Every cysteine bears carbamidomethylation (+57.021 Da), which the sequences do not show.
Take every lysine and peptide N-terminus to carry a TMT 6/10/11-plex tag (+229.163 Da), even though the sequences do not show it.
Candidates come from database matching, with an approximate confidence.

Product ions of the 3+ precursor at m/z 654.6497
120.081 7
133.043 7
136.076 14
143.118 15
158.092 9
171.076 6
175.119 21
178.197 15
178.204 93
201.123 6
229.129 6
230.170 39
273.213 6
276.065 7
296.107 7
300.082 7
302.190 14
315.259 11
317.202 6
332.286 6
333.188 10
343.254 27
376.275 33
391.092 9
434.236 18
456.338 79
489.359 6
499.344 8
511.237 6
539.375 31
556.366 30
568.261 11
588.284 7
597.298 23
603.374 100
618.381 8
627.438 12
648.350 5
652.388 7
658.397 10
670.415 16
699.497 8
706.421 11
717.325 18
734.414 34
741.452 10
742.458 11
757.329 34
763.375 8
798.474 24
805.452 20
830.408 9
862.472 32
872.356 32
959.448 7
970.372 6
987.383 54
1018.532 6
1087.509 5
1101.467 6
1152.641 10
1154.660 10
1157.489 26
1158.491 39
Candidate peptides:
1) LLM[Oxidation]MAGIDDCYTSAR (confidence 99%)
PTMs: oxidation on M3; Formula: C79[13C]4H137N20[15N]O27S3; Error: +0.7 ppm; Intensity explained: 60%; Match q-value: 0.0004; Neutral mass: 1960.927 Da
Marked peaks: 133.04 imm. C(cam); 136.08 imm. Y; 158.09 y1-NH3; 175.12 y1; 229.13 y2-NH3; 230.17 whole tag; 276.07 internal DC; 315.26 a1; 333.19 y3; 343.25 b1; 391.09 internal DDC; 434.24 y4; 456.34 b2; 539.38 b3-CH4SO; 597.30 y5; 603.37 b3; 670.42 b4-CH4SO; 706.42 a4; 734.41 b4; 741.45 b5-CH4SO; 757.33 y6; 798.47 b6-CH4SO; 805.45 b5; 862.47 b6; 872.36 y7; 987.38 y8; 1157.49 y10

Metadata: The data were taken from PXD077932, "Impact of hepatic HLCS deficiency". In terms of species, the sample is from Mus musculus. The sample: run type: fraction series; material: liver; genotype: Hlcs floxed; time: 24 h fasted; tmt mix: eGFP-injected control and iCre-injected Hlcs liver knockout; fraction: 8. Protein digestion was performed with trypsin. Spectra from Orbitrap Fusion Lumos, fragmentation method HCD.